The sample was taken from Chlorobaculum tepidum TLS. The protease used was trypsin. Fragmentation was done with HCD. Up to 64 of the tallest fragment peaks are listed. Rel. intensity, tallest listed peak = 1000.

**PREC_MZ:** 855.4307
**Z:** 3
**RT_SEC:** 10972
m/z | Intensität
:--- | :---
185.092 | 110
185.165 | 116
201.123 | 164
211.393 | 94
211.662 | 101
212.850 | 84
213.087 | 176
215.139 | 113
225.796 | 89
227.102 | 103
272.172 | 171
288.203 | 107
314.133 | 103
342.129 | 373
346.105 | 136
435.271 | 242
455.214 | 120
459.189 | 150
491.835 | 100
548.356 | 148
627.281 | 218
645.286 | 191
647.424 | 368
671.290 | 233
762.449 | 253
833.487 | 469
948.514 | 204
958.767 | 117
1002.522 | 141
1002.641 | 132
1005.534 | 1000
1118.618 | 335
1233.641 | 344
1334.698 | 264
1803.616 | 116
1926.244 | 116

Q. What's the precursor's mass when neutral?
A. 2563.270 Da [(m/z − 1.00728) × 3].

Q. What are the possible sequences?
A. EM[+15.9949]SLLSVPDEITDLGDADVIFIR - confident, 99%

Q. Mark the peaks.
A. 201.123 (int. SL) | 213.087 (b2-CH4SO) | 215.139 (int. IT) | 288.203 (y2) | 342.129 (int. PDE) | 346.105 (b3-H2O) | 435.271 (y3) | 455.214 (int. PDEI) | 459.189 (b4-H2O) | 548.356 (y4) | 647.424 (y5) | 671.290 (int. PDEITD) | 762.449 (y6) | 833.487 (y7) | 948.514 (y8) | 1005.534 (y9) | 1118.618 (y10) | 1233.641 (y11) | 1334.698 (y12)

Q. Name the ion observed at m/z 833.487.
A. m/z 833.487 is assigned as y7, that is, the last 7 residues (ADVIFIR), charge 1+.

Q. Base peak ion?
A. m/z 1005.534 represents y9, namely the last 9 residues (GDADVIFIR), charge 1+.

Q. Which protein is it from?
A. Uncharacterized protein (CT0487, Q8KF45), residues 37 to 59.